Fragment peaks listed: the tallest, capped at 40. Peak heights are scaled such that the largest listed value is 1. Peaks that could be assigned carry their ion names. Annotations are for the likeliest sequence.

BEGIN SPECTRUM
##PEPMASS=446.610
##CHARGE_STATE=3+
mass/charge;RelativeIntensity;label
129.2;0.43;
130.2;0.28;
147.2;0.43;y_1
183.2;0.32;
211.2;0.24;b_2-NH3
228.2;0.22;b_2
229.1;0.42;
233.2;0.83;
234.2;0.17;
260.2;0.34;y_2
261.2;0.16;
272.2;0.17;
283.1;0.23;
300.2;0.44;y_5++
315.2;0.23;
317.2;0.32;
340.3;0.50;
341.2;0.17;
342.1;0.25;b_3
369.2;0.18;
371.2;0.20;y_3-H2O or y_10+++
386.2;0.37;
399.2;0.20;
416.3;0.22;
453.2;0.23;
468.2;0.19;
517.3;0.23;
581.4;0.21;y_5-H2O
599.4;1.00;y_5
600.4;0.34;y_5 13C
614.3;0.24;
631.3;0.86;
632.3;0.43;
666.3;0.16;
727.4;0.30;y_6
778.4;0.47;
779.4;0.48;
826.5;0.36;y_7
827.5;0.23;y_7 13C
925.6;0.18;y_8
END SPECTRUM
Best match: INNAVVKPIEIK - 0.99
Calculated mass: 1336.8078 Da | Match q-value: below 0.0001 | Taxon: Trichodesmium erythraeum | Order not fixed by the main ion series: I1-N2, P8-E10

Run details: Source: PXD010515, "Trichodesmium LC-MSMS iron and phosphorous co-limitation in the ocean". Material from Trichodesmium erythraeum IMS101 was analysed. Conditions of this sample: strain: IMS101. The proteins were cleaved with trypsin. The experiment used Orbitrap Fusion as its mass spectrometer. Low-resolution MS/MS; allow 0.5 m/z on fragment masses.